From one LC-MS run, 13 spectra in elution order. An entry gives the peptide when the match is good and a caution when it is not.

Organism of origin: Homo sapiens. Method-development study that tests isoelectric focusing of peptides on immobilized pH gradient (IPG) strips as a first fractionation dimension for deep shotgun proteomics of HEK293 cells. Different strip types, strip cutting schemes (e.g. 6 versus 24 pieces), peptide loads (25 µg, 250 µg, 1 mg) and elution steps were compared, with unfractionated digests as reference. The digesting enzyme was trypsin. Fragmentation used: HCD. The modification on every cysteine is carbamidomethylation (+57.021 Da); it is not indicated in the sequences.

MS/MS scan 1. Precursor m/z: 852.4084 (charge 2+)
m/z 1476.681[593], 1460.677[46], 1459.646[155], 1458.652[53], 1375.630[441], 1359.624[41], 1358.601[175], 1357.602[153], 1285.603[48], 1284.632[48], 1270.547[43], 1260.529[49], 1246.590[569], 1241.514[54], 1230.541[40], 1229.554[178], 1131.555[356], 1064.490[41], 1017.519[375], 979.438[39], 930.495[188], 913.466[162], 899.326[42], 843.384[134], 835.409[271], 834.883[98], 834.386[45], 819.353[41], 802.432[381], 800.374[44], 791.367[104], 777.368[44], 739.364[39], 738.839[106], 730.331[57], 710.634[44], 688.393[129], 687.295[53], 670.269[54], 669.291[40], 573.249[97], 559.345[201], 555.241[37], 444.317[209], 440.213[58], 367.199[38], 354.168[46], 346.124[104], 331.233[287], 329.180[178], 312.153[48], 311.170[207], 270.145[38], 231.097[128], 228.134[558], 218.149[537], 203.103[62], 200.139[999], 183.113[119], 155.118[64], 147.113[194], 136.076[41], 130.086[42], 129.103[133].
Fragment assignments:
- 129.103: y(1)-H2O
- 130.086: y(1)-NH3
- 147.113: y(1)
- 200.139: a(2)
- 203.103: internal TE-CO
- 218.149: y(2)
- 228.134: b(2)
- 231.097: internal TE
- 311.170: b(3)-H2O
- 312.153: b(3)-NH3
- 329.180: b(3)
- 331.233: y(3)
- 346.124: internal TED
- 440.213: b(4)-H2O
- 444.317: y(4)
- 555.241: b(5)-H2O
- 559.345: y(5)
- 573.249: b(5)
- 669.291: b(6)-H2O
- 670.269: b(6)-NH3
- 687.295: b(6)
- 688.393: y(6)
- 730.331: y(13)-NH3^2
- 738.839: y(13)^2
- 802.432: y(7)
- 913.466: y(8)-NH3
- 930.495: y(8)
- 1017.519: y(9)
- 1131.555: y(10)
- 1229.554: y(11)-NH3
- 1246.590: y(11)
- 1357.602: y(12)-H2O
- 1358.601: y(12)-NH3
- 1375.630: y(12)
- 1458.652: y(13)-H2O
- 1459.646: y(13)-NH3
- 1476.681: y(13)
Likeliest peptide: NLTEDNSQNQ(deam)DLIAK - highly likely
Chemical formula: C69H114N20O30; Explained intensity: 83%; Cleavages seen: 13 of 14

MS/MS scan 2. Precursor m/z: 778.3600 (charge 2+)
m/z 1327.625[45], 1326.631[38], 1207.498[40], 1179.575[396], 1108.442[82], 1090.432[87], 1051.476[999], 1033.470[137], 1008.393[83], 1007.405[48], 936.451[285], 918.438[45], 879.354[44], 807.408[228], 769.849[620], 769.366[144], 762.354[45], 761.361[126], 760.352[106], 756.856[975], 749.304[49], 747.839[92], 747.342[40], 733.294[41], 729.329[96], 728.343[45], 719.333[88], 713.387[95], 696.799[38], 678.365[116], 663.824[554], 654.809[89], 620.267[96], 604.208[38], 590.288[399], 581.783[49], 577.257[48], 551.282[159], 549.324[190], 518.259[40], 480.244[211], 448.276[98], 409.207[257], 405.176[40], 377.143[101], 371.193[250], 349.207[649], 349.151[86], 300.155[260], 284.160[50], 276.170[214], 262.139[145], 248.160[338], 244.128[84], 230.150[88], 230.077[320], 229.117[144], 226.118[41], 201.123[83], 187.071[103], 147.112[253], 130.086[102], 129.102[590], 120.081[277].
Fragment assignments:
- 120.081: F immonium
- 129.102: y(1)-H2O
- 130.086: y(1)-NH3
- 147.112: y(1)
- 201.123: internal TV
- 230.077: b(2)
- 230.150: y(2)-H2O
- 244.128: internal KD
- 248.160: y(2)
- 276.170: internal FK
- 349.151: a(3)
- 349.207: y(3)
- 377.143: b(3)
- 448.276: y(4)
- 549.324: y(5)
- 590.288: y(10)^2
- 620.267: b(5)
- 663.824: y(11)^2
- 678.365: y(6)
- 696.799: b(12)-NH3^2
- 719.333: y(12)-H2O^2
- 728.343: y(12)^2
- 749.304: b(6)
- 769.849: precursor-NH3^2
- 807.408: y(7)
- 918.438: y(8)-H2O
- 936.451: y(8)
- 1033.470: y(9)-H2O
- 1051.476: y(9)
- 1090.432: b(9)-H2O
- 1108.442: b(9)
- 1179.575: y(10)
- 1207.498: b(10)
- 1326.631: y(11)
- 1327.625: y(11) M+1
Likeliest peptide: (carb)-GEFKDEEETVTTK - almost certain
Chemical formula: C65H102N16O28; Explained intensity: 67%; Cleavages seen: 12 of 12

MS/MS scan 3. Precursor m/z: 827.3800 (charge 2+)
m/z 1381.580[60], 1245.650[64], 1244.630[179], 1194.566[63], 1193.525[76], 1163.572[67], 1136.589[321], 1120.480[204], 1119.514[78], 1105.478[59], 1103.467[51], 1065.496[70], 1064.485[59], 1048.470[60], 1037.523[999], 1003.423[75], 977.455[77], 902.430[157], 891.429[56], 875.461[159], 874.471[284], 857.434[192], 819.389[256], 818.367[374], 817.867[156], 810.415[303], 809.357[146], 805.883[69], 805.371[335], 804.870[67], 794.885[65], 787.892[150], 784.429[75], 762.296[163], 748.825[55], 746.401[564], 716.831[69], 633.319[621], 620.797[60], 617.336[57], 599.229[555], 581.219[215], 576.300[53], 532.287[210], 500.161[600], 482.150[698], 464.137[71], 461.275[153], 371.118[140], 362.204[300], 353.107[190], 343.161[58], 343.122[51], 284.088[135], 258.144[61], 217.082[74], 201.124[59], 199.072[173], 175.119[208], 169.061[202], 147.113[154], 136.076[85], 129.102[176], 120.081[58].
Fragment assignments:
- 129.102: y(1)-H2O
- 136.076: Y immonium
- 147.113: y(1)
- 169.061: b(2)-H2O
- 199.072: internal SE-H2O
- 217.082: internal SE
- 258.144: y(2)-NH3
- 284.088: b(3)-H2O
- 362.204: y(3)
- 371.118: b(4)-H2O
- 461.275: y(4)
- 500.161: b(5)-H2O
- 576.300: y(5)
- 599.229: b(6)-H2O
- 633.319: y(6)
- 746.401: y(7)
- 762.296: b(7)-H2O
- 818.367: precursor-H2O^2
- 857.434: y(8)-NH3
- 874.471: y(8)
- 1003.423: b(9)-H2O
- 1037.523: y(9)
- 1136.589: y(10)
Likeliest peptide: (ac)-SGDSEVYQLGDVSQK - almost certain
Chemical formula: C69H108N18O29; Explained intensity: 55%; Cleavages seen: 9 of 14

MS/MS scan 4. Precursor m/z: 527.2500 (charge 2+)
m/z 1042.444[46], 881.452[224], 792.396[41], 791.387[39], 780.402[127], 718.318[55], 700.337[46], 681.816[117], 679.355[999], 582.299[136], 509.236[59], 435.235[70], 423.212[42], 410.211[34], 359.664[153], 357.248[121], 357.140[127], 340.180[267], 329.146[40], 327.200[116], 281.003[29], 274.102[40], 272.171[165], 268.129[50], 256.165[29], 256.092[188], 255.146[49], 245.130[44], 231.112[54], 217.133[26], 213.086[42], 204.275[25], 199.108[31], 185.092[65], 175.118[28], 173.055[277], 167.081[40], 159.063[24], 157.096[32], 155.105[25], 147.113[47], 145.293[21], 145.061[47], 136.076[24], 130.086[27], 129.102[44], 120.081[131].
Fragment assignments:
- 120.081: F immonium
- 136.076: Y immonium
- 145.061: a(1)
- 173.055: b(1)
- 175.118: y(1)
- 199.108: internal TP
- 217.133: internal PF-CO
- 245.130: internal PF
- 255.146: y(2)-NH3
- 256.092: b(2)-H2O
- 272.171: y(2)
- 274.102: b(2)
- 340.180: y(5)^2
- 357.140: b(3)-H2O
- 435.235: y(3)
- 509.236: internal TPFY
- 582.299: y(4)
- 679.355: y(5)
- 780.402: y(6)
- 881.452: y(7)
Likeliest peptide: (carb)-ETTPFYPR - highly likely
Chemical formula: C48H68N12O15; Explained intensity: 69%; Cleavages seen: 7 of 7

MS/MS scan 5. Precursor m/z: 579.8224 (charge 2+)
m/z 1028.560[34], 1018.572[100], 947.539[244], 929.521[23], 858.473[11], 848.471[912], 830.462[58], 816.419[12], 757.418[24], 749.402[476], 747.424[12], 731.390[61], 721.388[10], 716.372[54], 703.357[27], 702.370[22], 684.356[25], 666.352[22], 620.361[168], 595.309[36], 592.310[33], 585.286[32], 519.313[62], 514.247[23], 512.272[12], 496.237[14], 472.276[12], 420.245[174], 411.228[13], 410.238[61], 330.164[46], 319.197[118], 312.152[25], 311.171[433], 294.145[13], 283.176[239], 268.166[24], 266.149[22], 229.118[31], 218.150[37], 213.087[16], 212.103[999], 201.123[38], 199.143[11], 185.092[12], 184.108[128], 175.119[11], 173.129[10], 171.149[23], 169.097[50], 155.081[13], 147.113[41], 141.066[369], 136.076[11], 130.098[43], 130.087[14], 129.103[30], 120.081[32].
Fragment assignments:
- 129.103: y(1)-H2O
- 130.087: y(1)-NH3
- 141.066: b(1)
- 147.113: y(1)
- 171.149: internal VV-CO
- 184.108: a(2)
- 199.143: internal VV
- 201.123: y(2)-NH3
- 212.103: b(2)
- 218.150: y(2)
- 229.118: internal VE
- 283.176: a(3)
- 311.171: b(3)
- 319.197: y(3)
- 330.164: internal VET
- 410.238: b(4)
- 420.245: y(4)
- 519.313: y(5)
- 620.361: y(6)
- 721.388: b(7)-H2O
- 731.390: y(7)-H2O
- 749.402: y(7)
- 830.462: y(8)-H2O
- 848.471: y(8)
- 929.521: y(9)-H2O
- 947.539: y(9)
- 1018.572: y(10)
Likeliest peptide: (carb)-PAVVETVTTAK - almost certain
Chemical formula: C50H87N13O18; Explained intensity: 87%; Cleavages seen: 10 of 10

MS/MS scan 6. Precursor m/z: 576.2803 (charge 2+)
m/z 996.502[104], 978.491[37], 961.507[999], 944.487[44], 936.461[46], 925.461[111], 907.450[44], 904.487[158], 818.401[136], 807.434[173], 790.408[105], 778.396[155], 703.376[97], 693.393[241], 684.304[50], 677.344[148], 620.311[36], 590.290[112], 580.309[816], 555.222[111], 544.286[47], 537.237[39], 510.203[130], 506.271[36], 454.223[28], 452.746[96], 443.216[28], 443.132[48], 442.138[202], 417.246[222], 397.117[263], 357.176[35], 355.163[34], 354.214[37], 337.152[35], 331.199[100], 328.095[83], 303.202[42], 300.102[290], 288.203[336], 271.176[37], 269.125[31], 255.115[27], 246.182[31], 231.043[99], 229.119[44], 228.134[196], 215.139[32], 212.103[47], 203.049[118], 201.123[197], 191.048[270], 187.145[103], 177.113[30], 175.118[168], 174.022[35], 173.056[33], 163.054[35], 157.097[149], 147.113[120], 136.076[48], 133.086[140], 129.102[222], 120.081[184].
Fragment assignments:
- 136.076: Y immonium
- 163.054: a(1)
- 175.118: y(1)
- 191.048: b(1)
- 212.103: internal PN
- 228.134: internal NI
- 269.125: internal GPN
- 271.176: y(2)-NH3
- 288.203: y(2)
- 417.246: y(3)
- 442.138: b(4)-NH3
- 452.746: y(7)^2
- 555.222: b(5)-NH3
- 580.309: y(4)
- 693.393: y(5)
- 790.408: y(6)-NH3
- 807.434: y(6)
- 904.487: y(7)
- 944.487: y(8)-NH3
- 961.507: y(8)
Likeliest peptide: (carb)-M(ox)GPNIYELR - almost certain
Chemical formula: C49H78N14O16S; Explained intensity: 53%; Cleavages seen: 8 of 8

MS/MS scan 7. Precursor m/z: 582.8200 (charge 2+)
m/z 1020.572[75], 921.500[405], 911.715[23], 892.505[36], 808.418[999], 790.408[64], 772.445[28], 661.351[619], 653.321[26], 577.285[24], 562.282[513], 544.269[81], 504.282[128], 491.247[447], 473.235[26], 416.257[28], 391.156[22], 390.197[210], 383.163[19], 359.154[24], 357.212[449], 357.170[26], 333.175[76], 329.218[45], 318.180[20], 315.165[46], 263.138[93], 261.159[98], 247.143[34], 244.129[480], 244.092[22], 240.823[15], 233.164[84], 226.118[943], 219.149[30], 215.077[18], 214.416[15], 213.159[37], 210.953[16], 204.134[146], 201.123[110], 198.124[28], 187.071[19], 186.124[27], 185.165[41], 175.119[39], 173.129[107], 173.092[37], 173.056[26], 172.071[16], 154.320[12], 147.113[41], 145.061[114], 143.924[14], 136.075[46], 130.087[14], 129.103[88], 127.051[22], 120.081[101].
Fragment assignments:
- 120.081: F immonium
- 129.103: y(1)-H2O
- 130.087: y(1)-NH3
- 145.061: b(1)
- 147.113: y(1)
- 173.092: internal AT
- 185.165: internal VI-CO
- 186.124: y(2)-H2O
- 187.071: internal GE
- 204.134: y(2)
- 213.159: internal VI
- 219.149: internal FV-CO
- 226.118: b(2)-H2O
- 233.164: internal IF-CO
- 244.092: internal GEG
- 244.129: b(2)
- 247.143: internal FV
- 261.159: internal IF
- 315.165: y(3)-H2O
- 318.180: internal FVA
- 329.218: a(3)
- 333.175: y(3)
- 357.212: b(3)
- 359.154: internal ATGE
- 390.197: y(4)
- 473.235: y(5)-H2O
- 491.247: y(5)
- 504.282: b(4)
- 544.269: y(6)-H2O
- 562.282: y(6)
- 661.351: y(7)
- 790.408: y(8)-H2O
- 808.418: y(8)
- 921.500: y(9)
- 1020.572: y(10)
Likeliest peptide: (carb)-TVIFVATGEGK - almost certain
Chemical formula: C52H85N13O17; Explained intensity: 89%; Cleavages seen: 10 of 10

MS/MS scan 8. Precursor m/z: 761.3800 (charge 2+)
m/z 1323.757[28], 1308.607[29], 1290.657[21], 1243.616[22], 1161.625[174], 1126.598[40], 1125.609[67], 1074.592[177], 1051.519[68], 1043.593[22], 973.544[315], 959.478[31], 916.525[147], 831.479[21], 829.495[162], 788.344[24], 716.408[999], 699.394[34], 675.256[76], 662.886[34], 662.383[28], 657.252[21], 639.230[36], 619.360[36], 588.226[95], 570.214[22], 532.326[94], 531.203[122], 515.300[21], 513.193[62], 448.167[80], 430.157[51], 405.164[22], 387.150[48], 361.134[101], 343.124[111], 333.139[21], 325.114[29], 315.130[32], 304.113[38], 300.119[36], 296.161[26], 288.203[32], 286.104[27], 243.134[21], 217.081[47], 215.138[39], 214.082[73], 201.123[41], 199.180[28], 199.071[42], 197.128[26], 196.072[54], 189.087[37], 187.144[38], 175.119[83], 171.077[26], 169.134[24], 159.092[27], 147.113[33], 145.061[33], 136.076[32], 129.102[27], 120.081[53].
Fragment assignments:
- 120.081: F immonium
- 145.061: b(1)
- 171.077: internal ST-H2O
- 175.119: y(1)
- 189.087: internal ST
- 199.071: internal SE-H2O
- 201.123: internal SL
- 214.082: b(2)-H2O
- 217.081: internal SE
- 286.104: internal SES-H2O
- 288.203: y(2)
- 304.113: internal SES
- 333.139: a(3)
- 343.124: b(3)-H2O
- 361.134: b(3)
- 405.164: internal SEST
- 430.157: b(4)-H2O
- 448.167: b(4)
- 515.300: y(4)-NH3
- 531.203: b(5)-H2O
- 532.326: y(4)
- 588.226: b(6)-H2O
- 619.360: y(5)
- 675.256: b(7)-H2O
- 716.408: y(6)
- 788.344: b(8)-H2O
- 829.495: y(7)
- 916.525: y(8)
- 973.544: y(9)
- 1074.592: y(10)
- 1161.625: y(11)
- 1290.657: y(12)
Likeliest peptide: (carb)-TSESTGSLPSPFLR - almost certain
Chemical formula: C65H104N18O24; Explained intensity: 76%; Cleavages seen: 12 of 13

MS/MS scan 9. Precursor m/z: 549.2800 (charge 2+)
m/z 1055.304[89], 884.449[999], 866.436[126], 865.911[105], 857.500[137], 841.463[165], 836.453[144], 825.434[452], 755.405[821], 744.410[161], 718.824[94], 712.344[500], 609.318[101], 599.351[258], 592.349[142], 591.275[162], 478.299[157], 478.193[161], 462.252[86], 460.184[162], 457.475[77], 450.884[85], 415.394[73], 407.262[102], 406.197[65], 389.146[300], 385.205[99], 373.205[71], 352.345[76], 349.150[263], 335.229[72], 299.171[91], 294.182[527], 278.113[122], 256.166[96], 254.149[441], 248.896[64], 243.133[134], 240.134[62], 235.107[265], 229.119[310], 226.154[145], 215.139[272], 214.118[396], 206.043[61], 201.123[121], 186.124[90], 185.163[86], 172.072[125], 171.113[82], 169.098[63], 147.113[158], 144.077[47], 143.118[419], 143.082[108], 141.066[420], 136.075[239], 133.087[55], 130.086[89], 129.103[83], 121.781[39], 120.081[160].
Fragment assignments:
- 120.081: F immonium
- 129.103: y(1)-H2O
- 130.086: y(1)-NH3
- 136.075: Y immonium
- 147.113: y(1)
- 186.124: a(2)
- 214.118: b(2)
- 294.182: y(2)
- 299.171: internal NAL
- 349.150: internal YNA
- 407.262: y(3)
- 478.193: internal EYNA
- 478.299: y(4)
- 592.349: y(5)
- 755.405: y(6)
- 866.436: y(7)-H2O
- 884.449: y(7)
Likeliest peptide: (carb)-AVEYNALFK - highly likely
Chemical formula: C51H76N12O15; Explained intensity: 39%; Cleavages seen: 7 of 8

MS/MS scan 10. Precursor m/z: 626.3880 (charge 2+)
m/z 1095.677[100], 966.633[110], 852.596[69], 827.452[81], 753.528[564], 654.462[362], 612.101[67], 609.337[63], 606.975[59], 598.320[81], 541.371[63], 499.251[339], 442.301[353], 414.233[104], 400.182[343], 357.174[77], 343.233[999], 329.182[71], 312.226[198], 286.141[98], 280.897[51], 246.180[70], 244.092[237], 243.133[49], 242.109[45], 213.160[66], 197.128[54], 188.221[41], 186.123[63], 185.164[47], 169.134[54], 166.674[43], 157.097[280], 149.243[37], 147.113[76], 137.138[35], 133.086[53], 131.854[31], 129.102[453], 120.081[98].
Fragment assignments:
- 129.102: a(1)
- 147.113: y(1)
- 157.097: b(1)
- 169.134: internal VP-CO
- 185.164: internal VL-CO
- 197.128: internal VP
- 213.160: internal VL
- 244.092: internal EN
- 246.180: y(2)
- 286.141: b(2)
- 312.226: internal VVL
- 343.233: y(3)
- 400.182: b(3)
- 442.301: y(4)
- 499.251: b(4)
- 541.371: y(5)
- 598.320: b(5)
- 654.462: y(6)
- 753.528: y(7)
- 852.596: y(8)
- 966.633: y(9)
- 1095.677: y(10)
Likeliest peptide: (carb)-IENVVLVVPVK - almost certain
Chemical formula: C58H102N14O16; Explained intensity: 82%; Cleavages seen: 10 of 10

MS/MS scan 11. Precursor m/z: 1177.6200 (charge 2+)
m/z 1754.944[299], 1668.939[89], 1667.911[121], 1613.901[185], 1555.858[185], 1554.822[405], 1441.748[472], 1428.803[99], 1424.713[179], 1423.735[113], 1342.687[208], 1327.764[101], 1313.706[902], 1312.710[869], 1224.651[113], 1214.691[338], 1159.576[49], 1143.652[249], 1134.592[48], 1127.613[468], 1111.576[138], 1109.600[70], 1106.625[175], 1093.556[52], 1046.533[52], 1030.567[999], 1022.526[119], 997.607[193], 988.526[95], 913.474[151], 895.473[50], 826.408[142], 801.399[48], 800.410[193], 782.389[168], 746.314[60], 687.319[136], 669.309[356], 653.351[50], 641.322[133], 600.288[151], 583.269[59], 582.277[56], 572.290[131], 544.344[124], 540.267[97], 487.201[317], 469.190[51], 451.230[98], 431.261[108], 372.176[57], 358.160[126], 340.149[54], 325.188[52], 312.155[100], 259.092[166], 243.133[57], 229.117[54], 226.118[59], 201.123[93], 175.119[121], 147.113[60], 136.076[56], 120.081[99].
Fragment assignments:
- 147.113: y(1)
- 201.123: a(2)
- 226.118: internal QP
- 229.117: b(2)
- 243.133: internal EI
- 259.092: internal EE
- 340.149: b(3)-H2O
- 358.160: b(3)
- 372.176: internal EEI
- 431.261: y(4)
- 469.190: b(4)-H2O
- 487.201: b(4)
- 544.344: y(5)
- 572.290: a(5)
- 582.277: b(5)-H2O
- 600.288: b(5)
- 669.309: b(6)-H2O
- 687.319: b(6)
- 782.389: b(7)-H2O
- 800.410: b(7)
- 895.473: b(8)-H2O
- 913.474: b(8)
- 988.526: y(9)
- 1313.706: y(12)
- 1423.735: y(13)-H2O
- 1424.713: y(13)-NH3
- 1441.748: y(13)
- 1554.822: y(14)
- 1667.911: y(15)
- 1754.944: y(16)
Likeliest peptide: EVEEISLLQPQ(deam)VEESVLNLGK - more likely than not; else EVEEISLLQ(deam)PQVEESVLNLGK - less likely
Positional isomers that this scan does not fully resolve.

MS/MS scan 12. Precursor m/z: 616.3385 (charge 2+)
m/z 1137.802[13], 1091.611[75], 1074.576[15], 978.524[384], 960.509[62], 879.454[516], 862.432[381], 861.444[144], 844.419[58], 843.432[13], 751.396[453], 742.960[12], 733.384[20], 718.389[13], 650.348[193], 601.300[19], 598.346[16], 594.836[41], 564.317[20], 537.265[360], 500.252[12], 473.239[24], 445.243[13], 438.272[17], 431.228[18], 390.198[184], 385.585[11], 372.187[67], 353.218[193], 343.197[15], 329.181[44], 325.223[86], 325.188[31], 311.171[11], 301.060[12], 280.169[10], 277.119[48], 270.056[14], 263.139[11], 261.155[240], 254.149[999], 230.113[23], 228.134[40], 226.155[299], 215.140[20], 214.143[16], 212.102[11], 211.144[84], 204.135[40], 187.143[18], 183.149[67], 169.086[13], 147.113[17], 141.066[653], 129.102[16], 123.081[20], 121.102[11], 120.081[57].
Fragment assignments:
- 120.081: F immonium
- 129.102: y(1)-H2O
- 141.066: b(1)
- 147.113: y(1)
- 187.143: internal TI-CO
- 204.135: y(2)
- 212.102: internal QT-H2O
- 215.140: internal TI
- 226.155: a(2)
- 228.134: internal VQ
- 230.113: internal QT
- 254.149: b(2)
- 261.155: y(3)
- 277.119: internal FE
- 311.171: internal VQT-H2O
- 325.188: internal QTI-H2O
- 325.223: a(3)
- 329.181: internal VQT
- 343.197: internal QTI
- 353.218: b(3)
- 372.187: y(4)-H2O
- 390.198: y(4)
- 431.228: y(8)-H2O^2
- 537.265: y(5)
- 564.317: b(5)-H2O
- 650.348: y(6)
- 733.384: y(7)-H2O
- 751.396: y(7)
- 861.444: y(8)-H2O
- 862.432: y(8)-NH3
- 879.454: y(8)
- 960.509: y(9)-H2O
- 978.524: y(9)
- 1074.576: y(10)-NH3
- 1091.611: y(10)
Likeliest peptide: (carb)-PLVQTIFEGGK - almost certain
Chemical formula: C56H90N14O17; Explained intensity: 92%; Cleavages seen: 10 of 10

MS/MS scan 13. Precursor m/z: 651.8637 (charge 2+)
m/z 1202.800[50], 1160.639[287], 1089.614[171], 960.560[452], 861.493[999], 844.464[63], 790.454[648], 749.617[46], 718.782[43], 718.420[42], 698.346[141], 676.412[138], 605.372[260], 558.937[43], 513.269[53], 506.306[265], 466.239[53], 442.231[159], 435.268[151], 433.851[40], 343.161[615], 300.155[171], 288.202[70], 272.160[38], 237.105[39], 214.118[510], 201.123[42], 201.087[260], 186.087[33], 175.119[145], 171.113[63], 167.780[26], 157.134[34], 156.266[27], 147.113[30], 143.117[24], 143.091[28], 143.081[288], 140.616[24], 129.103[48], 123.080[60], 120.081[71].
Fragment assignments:
- 120.081: F immonium
- 143.081: b(1)
- 143.117: internal VA-CO
- 171.113: internal VA
- 175.119: y(1)
- 186.087: internal AN
- 201.087: internal AE
- 214.118: b(2)
- 288.202: y(2)
- 300.155: internal AEV
- 343.161: b(3)
- 435.268: y(3)
- 442.231: b(4)
- 506.306: y(4)
- 513.269: b(5)
- 605.372: y(5)
- 676.412: y(6)
- 698.346: b(7)
- 790.454: y(7)
- 844.464: y(8)-NH3
- 861.493: y(8)
- 960.560: y(9)
- 1089.614: y(10)
- 1160.639: y(11)
Likeliest peptide: (carb)-VAEVANAVAFIR - almost certain
Chemical formula: C58H95N17O17; Explained intensity: 89%; Cleavages seen: 11 of 11